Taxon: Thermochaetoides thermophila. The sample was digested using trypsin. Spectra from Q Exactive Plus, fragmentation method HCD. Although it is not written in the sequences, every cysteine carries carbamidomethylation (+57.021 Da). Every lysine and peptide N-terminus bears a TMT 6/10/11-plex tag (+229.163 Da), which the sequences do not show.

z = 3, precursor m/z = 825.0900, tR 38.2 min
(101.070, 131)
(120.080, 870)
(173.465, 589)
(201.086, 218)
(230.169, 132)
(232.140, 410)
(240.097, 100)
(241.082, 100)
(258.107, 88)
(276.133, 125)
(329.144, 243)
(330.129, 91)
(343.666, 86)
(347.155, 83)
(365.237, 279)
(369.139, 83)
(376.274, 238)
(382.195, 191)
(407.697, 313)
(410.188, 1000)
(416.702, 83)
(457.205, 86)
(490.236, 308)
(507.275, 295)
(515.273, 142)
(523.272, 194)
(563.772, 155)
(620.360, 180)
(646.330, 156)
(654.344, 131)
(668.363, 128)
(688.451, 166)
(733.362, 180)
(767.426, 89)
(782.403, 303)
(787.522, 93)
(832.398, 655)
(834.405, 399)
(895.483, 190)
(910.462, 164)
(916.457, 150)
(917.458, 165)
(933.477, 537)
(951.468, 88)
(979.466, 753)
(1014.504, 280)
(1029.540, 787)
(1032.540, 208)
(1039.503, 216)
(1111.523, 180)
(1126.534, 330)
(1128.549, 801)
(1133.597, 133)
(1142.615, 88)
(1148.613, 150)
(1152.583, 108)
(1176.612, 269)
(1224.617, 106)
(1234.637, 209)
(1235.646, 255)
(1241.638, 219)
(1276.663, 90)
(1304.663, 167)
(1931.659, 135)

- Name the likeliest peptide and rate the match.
  DTNGSQFFITTVVTSWLDGR (99%)

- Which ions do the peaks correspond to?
  Imm-Q 101.070, Imm-F 120.080, tag ion 230.169, y_2 232.140, y_5 646.330, y_6 733.362, b_6 832.398, y_7 834.405, y_8-NH3 916.457, y_8-NH3 iso1 917.458, y_8 933.477, a_7 951.468, b_7 979.466, y_18^2 1014.504, y_9 1032.540, b_8 1126.534, y_10 1133.597, y_11 1234.637, y_11 iso1 1235.646

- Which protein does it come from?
  Peptidyl-prolyl cis-trans isomerase (CTHT_0027920, G0S7F1, Chaetomium thermophilum), residues 137 to 156.